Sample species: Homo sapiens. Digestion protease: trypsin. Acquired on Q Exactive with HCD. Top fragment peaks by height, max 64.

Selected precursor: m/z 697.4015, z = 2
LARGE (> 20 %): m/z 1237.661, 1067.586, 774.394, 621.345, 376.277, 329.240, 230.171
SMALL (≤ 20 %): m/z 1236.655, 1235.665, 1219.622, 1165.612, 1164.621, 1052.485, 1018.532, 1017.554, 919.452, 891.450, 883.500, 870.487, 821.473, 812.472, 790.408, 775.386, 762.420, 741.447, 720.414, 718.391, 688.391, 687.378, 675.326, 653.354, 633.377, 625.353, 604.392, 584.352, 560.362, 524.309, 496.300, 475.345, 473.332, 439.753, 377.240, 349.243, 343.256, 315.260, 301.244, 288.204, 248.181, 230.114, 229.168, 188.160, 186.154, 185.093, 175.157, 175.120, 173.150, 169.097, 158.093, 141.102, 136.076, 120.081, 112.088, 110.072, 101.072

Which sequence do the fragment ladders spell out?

The neutral mass of the precursor (m/z 697.4015, 2+) is 1392.788 Da.

Reading the y ions from the C-terminus, with water plus a proton (19.018) as the start:
y1 376.277: +357.259 = K(+229.16)
y2 475.345: +99.068 = V
y3 604.392: +129.047 = E
y4 741.447: +137.055 = H
y5 870.487: +129.040 = E
y6 1017.554: +147.067 = F
Interval from the last y ion to the full peptide (MH+): 376.24 = F with the terminal +229.16

b ions in order from the N-terminus, measured from a proton (1.007):
b1 377.240: +376.233 = F with the terminal +229.16
b2 524.309: +147.069 = F
b3 653.354: +129.045 = E
b4 790.408: +137.054 = H
b5 919.452: +129.044 = E
b6 1018.532: +99.080 = V
Last b -> MH+ - H2O (whole peptide): 357.25 = K(+229.16)

Sequence matched: (tmt)-FFEHEVK(tmt) (theoretical mass 1392.781 Da).

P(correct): 0.99
Peaks accounted for: 230.171 is cleaved tag | 376.277 is y1 | 110.072 is imm(H) | 653.354 is b3 | 377.240 is b1 | 475.345 is y2 | 919.452 is b5 | 741.447 is y4 | 1017.554 is y6 | 349.243 is a1 | 604.392 is y3 | 790.408 is b4 | 1018.532 is b6 | 524.309 is b2 | 688.391 is parent-H2O^2 | 870.487 is y5 | 762.420 is a4 | 120.081 is imm(F) | 625.353 is a3
Apparently also in the isolation window: (tmt)-LYDVPANSMR, charge 2, m/z 697.87; its peaks: 175.120 is y1 | 621.345 is b3 | 675.326 is y6 | 720.414 is b4 | 774.394 is y7 | 1052.485 is y9